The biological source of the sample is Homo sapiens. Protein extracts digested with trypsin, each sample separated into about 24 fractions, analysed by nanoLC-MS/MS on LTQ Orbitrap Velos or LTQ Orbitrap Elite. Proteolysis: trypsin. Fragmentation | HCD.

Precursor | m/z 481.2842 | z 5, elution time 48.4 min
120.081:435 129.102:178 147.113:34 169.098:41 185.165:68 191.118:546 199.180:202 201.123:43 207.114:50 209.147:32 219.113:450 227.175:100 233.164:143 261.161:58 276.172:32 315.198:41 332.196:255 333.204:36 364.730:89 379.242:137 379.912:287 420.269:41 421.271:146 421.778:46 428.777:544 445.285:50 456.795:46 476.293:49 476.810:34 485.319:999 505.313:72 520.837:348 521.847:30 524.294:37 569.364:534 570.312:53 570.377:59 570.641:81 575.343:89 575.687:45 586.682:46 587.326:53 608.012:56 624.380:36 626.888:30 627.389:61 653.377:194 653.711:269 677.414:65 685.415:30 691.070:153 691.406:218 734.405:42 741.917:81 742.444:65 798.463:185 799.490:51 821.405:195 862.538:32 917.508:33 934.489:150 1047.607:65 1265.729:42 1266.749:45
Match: AFIISFKLETDPAIVINRARK
Assignment confidence: 0.99
Calculated monoisotopic mass: 2401.3846 Da | Cleavages seen: 12 of 20 | Precursor neutral mass: 2401.385 Da
Explained peaks: 485.319 [y8++], 191.118 [a2], 428.777 [y7++], 569.364 [y10++], 219.113 [b2], 120.081 [immonium F], 520.837 [y9++], 379.912 [y10+++], 653.711 [y17+++ isotope], 332.196 [b3], 691.406 [y18+++ isotope], 199.180 [int(II-CO)], 653.377 [y17+++], 798.463 [y14++], 129.102 [y1-H2O], 691.070 [y18+++], 233.164 [int(FI-CO)], 379.242 [y6++], 227.175 [int(II)], 575.343 [y15+++], 741.917 [y13++], 261.161 [int(FI)], 445.285 [b4], 201.123 [int(IS)], 169.098 [int(PA)], 476.810 [y8-NH3++], 147.113 [y1], 276.172 [int(FK)]